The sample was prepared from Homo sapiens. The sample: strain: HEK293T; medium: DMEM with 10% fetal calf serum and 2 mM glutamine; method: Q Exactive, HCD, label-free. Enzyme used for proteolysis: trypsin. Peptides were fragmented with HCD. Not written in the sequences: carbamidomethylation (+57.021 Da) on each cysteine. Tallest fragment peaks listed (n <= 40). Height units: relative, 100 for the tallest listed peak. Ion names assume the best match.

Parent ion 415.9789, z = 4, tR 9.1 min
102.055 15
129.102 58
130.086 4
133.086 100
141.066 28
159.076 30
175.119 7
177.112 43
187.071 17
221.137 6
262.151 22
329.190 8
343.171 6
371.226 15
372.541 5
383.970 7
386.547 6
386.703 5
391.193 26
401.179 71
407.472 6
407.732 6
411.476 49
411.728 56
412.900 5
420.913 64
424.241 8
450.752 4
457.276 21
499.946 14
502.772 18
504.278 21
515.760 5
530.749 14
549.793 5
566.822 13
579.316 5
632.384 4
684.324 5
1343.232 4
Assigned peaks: y1 +R (175.119) | y2 +S (262.151) | y3 +E (391.193) | y4 +L (504.278) | y8 2+ (502.772) | y9 2+ +K (566.822) | y10 3+ +K (420.913) | b3 +ERD (401.179) | b5 2+ +KK (329.190) | b6 2+ +D (386.703) | b7 2+ +K (450.752) | b9 2+ +EK (579.316) | b9 3+ (386.547) | b10 3+ +L (424.241) | a1 (102.055) | precursor-H2O 4+ (411.476) | precursor-NH3 4+ (411.728) | internal-EKL (371.226)
Best match: ERDKKDKEKLESR - 0.99
Mods: none; Molecular formula: C68H121N23O25; Mass error: -2.3 ppm; Share of listed intensity explained: 51%; Cleavages seen: 9 of 12; Taxon: Homo sapiens; Neutral mass: 1659.886 Da; Order not shown by the fragments: E1-D3, E8-K9